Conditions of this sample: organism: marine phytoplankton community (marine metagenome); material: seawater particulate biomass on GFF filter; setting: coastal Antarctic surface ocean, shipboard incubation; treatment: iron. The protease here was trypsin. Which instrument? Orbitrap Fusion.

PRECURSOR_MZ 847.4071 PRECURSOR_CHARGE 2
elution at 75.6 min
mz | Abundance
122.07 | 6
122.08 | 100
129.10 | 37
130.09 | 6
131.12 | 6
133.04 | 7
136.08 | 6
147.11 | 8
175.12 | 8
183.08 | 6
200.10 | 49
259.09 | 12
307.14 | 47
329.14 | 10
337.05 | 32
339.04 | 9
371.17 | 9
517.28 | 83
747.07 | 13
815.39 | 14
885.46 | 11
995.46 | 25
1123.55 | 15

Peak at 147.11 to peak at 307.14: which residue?
Subtraction gives 160.03, which matches the residue mass of cysteine (C) with carbamidomethylation (160.03).

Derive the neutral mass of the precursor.
Computed: 1692.800 Da. Method: (m/z − 1.00728) × 2.

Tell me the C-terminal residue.
Lysine (K).

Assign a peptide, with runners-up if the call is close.
- AQEELKADYEPLC(+57.02)K (99%)

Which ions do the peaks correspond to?
y1 (147.11), y2 (307.14), y4 (517.28), y8 (995.46), y9 (1123.55), b2 (200.10), b3 (329.14), y1-H2O (129.10), y1-NH3 (130.09), b2-NH3 (183.08), internal EE (259.09), internal PLC(+57.02) (371.17), immonium C(cam) (133.04), immonium Y (136.08)

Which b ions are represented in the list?
b2 and b3.

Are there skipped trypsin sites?
1 missed: after K6.